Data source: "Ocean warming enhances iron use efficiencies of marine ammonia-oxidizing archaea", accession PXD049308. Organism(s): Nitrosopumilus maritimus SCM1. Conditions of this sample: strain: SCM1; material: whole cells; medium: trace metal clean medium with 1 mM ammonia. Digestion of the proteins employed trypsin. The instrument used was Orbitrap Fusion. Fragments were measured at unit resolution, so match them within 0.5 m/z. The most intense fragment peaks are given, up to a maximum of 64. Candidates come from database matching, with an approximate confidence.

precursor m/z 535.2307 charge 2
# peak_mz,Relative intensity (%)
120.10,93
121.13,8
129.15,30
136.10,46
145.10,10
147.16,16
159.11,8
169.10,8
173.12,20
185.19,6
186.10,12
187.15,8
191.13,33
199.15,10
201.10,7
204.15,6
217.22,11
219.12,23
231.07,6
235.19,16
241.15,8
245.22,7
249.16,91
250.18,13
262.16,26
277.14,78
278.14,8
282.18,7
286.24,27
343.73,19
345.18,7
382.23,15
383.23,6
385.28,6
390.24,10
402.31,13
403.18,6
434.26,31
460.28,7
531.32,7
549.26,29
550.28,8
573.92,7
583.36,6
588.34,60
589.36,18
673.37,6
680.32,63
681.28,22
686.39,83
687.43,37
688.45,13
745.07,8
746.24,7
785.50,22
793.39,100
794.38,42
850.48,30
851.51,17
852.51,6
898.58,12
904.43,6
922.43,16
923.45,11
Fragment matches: 793.39 -> y7 | 249.16 -> a2 | 277.14 -> b2 | 680.32 -> y6 | 794.38 -> y7 isotope | 434.26 -> y4 | 129.15 -> y1-18 | 549.26 -> y5 | 262.16 -> y2 | 681.28 -> y6 isotope | 922.43 -> y8 | 147.16 -> y1 | 390.24 -> b3 | 550.28 -> y5 isotope | 531.32 -> y5-18 | 245.22 -> y2-17 | 904.43 -> y8-18
Suggested sequence: FEIMDGDDK [confident]
PTMs: none
Elemental formula: C45H68N10O18S
Monoisotopic mass: 1068.4434 Da
Precursor mass error: +3.2 ppm
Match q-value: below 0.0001
Taxon: Nitrosopumilus maritimus
Precursor neutral mass: 1068.447 Da
Order not shown by the fragments: G6-D7